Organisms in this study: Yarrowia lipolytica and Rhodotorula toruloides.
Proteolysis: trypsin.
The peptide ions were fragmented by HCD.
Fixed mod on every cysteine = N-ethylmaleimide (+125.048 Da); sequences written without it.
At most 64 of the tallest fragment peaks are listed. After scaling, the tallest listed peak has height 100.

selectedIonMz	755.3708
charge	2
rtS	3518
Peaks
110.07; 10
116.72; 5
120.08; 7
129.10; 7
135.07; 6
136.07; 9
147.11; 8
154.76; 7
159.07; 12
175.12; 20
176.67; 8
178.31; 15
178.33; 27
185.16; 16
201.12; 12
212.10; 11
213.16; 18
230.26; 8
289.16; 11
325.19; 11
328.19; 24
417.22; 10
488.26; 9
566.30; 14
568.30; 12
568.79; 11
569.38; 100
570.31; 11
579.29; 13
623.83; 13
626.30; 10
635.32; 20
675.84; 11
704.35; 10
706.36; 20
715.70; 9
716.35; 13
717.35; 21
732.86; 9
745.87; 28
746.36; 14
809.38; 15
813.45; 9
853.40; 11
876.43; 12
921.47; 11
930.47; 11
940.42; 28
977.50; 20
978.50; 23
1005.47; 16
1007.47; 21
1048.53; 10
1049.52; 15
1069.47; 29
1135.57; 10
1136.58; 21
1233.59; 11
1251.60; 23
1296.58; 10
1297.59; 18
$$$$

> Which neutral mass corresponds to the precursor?
1508.727 Da, found by subtracting 1.00728 from the m/z and multiplying the difference by 2.

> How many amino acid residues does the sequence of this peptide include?
Length: 14 residues.

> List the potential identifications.
VLDLESM[Oxidation]AFAQGGR
How sure: very strong

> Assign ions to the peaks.
1069.47 -> y10, 940.42 -> y9, 328.19 -> b3, 706.36 -> y7, 175.12 -> y1, 635.32 -> y6, 1297.59 -> y12, 213.16 -> b2, 185.16 -> a2, 1005.47 -> y10-CH4SO, 746.36 -> p-H2O++, 876.43 -> y9-CH4SO, 853.40 -> y8, 570.31 -> b5, 289.16 -> y3, 417.22 -> y4, 488.26 -> y5, 120.08 -> F immonium

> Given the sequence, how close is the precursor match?
Using the theoretical m/z of 755.3719, one obtains an error of -1.5 ppm.

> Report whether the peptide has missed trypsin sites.
No missed cleavages.

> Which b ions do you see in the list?
b2, b3 and b5.

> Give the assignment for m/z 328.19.
The peak at m/z 328.19 comes from b3, that is, the first 3 residues (VLD), charge 1+.